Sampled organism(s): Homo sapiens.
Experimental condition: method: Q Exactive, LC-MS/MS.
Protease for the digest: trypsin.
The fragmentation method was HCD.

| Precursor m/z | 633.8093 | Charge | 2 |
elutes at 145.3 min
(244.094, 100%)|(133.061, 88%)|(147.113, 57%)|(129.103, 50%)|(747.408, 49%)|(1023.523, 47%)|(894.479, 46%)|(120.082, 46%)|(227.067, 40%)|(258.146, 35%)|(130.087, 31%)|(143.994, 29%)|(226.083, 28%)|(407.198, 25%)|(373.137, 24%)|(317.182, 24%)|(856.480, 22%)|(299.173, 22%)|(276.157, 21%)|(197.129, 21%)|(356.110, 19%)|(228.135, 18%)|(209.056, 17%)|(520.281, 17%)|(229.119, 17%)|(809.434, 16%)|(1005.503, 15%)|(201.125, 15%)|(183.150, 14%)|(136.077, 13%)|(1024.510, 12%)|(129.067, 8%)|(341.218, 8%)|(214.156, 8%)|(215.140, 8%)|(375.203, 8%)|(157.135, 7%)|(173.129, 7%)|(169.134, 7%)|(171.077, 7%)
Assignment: DQQ(deam)FLNLMEK
Confidence: 99%
Precursor mass error: +6.2 ppm
Explained intensity: 65%
Measured neutral mass: 1265.604 Da
Order not fixed by the main ion series: D1-Q2, L5-N6
Peak identities: 120.082 -> immonium F, 129.103 -> y1-H2O, 130.087 -> y1-NH3, 147.113 -> y1, 226.083 -> b2-H2O, 227.067 -> b2-NH3, 228.135 -> internal LN, 244.094 -> b2, 258.146 -> y2-H2O, 276.157 -> y2, 341.218 -> internal LNL, 356.110 -> b3-NH3, 373.137 -> b3, 375.203 -> internal FLN, 407.198 -> y3, 520.281 -> y4, 747.408 -> y6, 894.479 -> y7, 1005.503 -> y8-H2O, 1023.523 -> y8